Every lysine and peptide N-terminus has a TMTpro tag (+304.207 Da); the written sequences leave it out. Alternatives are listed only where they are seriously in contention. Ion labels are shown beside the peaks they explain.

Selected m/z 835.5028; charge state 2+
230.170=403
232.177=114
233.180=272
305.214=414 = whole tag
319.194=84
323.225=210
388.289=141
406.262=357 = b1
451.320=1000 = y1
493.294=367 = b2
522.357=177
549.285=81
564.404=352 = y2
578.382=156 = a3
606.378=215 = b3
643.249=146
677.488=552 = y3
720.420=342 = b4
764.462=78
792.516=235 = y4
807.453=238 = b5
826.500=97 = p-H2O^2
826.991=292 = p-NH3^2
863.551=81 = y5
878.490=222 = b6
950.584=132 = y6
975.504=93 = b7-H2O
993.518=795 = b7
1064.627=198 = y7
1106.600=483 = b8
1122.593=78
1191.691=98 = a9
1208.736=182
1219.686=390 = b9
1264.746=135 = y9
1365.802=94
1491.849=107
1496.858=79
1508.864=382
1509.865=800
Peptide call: TSLNSADLLK
Certainty: confident
Elemental formula: C61[13C]14H130N14[15N]4O23
Monoisotopic mass: 1668.9907 Da
Explained intensity: 68%
Measured neutral mass: 1668.991 Da
Termini: one end was not made by the enzyme

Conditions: The origin of the sample is Mus musculus. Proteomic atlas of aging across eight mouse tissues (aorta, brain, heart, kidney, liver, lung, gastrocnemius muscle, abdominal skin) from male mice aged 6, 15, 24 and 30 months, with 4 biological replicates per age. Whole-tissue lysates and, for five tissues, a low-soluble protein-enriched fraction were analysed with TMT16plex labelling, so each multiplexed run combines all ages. Sample conditions: strain: C57BL/6J; genotype: wild type; mixed in run: ages 6, 15, 24 and 30 months. The peptides come from proteins digested with trypsin. These spectra were measured on Orbitrap Fusion Lumos.